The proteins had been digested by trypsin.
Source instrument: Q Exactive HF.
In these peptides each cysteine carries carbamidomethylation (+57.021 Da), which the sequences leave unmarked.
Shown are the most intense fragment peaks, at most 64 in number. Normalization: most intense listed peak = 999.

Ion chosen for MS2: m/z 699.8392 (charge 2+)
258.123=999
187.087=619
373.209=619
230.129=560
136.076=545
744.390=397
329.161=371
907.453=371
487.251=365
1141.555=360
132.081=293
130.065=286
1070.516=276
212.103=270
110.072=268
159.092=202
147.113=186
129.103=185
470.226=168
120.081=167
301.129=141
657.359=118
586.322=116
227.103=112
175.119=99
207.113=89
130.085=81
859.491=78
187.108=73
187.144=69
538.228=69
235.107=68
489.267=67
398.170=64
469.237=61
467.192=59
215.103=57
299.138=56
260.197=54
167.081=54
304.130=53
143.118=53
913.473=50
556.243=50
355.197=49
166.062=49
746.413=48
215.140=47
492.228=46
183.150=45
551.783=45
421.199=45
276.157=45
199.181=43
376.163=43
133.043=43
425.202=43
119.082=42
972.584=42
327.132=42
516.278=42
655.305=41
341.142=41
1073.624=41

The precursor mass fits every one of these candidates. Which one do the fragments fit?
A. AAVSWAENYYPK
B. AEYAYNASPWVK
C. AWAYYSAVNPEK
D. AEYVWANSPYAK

The answer is C, AWAYYSAVNPEK. Looking at matched b and y ions, we get 1 for A, 1 for B, 13 for C and 1 for D.

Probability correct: 0.99
What each peak is:
147.11  y1 +K
276.16  y2 +E
373.21  y3 +P
487.25  y4 +N
586.32  y5 +V
657.36  y6 +A
744.39  y7 +S
907.45  y8 +Y
1070.52  y9 +Y
1141.56  y10 +A
258.12  b2 +AW
329.16  b3 +A
492.23  b4 +Y
129.10  y1-H2O
130.09  y1-NH3
355.20  y3-H2O
469.24  y4-H2O
470.23  y4-NH3
230.13  a2
207.11  internal AY-CO
212.10  internal NP
227.10  internal PE
235.11  internal AY
299.14  internal YY-CO
327.13  internal YY
398.17  internal AYY
136.08  imm(Y)
159.09  imm(W)